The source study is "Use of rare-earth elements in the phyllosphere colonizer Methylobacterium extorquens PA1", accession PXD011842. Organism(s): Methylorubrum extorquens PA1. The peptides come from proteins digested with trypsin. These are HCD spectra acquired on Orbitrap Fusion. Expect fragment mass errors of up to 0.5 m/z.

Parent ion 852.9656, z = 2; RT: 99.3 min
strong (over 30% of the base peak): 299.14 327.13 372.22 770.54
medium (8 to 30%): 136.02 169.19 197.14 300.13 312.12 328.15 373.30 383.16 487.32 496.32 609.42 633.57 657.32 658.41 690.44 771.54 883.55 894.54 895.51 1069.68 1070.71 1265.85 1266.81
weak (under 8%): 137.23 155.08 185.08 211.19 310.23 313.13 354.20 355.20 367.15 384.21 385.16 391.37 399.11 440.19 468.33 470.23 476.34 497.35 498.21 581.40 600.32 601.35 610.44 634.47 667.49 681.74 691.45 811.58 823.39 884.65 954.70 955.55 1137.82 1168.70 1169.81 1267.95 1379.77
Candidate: YYLPVDAIIGLDPGAK (firm)
Modifications: none
Chemical formula: C81H125N17O23
Error: +1.9 ppm
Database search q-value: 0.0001
From protein: DNA-directed RNA polymerase subunit beta' (rpoC, A9W8N9)
Residues: 1101-1116
Precursor neutral mass: 1703.917 Da
Ions assigned: 299.14 is a2; 327.13 is b2; 354.20 is y4-H2O; 355.20 is y4-NH3; 372.22 is y4; 373.30 is y4+i; 440.19 is b3; 470.23 is y5-NH3; 487.32 is y5; 600.32 is y6; 633.57 is y13(2+); 657.32 is y7; 658.41 is y7+i; 770.54 is y8; 883.55 is y9; 884.65 is y9+i; 954.70 is y10; 955.55 is y10+i; 1069.68 is y11; 1168.70 is y12; 1169.81 is y12+i; 1265.85 is y13